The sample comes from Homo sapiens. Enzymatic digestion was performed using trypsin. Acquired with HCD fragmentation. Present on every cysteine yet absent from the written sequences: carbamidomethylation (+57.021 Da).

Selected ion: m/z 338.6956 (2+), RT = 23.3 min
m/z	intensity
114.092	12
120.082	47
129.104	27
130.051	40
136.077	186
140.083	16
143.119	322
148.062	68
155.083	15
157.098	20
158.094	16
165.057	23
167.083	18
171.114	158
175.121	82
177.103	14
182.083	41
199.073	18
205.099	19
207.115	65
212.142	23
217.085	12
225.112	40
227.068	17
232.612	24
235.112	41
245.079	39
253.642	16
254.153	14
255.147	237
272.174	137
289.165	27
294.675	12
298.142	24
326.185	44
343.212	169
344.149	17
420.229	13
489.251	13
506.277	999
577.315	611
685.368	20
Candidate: VAYAPR (firm, 99%)
Modified residues: none | Precursor error: +9.2 ppm | Explained intensity: 82% | Cleavages seen: 5 of 5 | Protein: Sialic acid-binding Ig-like lectin 10 (SIGLEC10, Q96LC7) | Protein positions: 234-239 | Species: Homo sapiens | Order taken from the database: none
Marked peaks: 136.08 Imm-Y, 143.12 a2, 158.09 y1-NH3, 171.11 b2, 175.12 y1, 207.12 internal AY-CO, 235.11 internal AY, 253.64 y4²⁺, 255.15 y2-NH3, 272.17 y2, 326.19 y3-NH3, 343.21 y3, 489.25 y4-NH3, 506.28 y4, 577.32 y5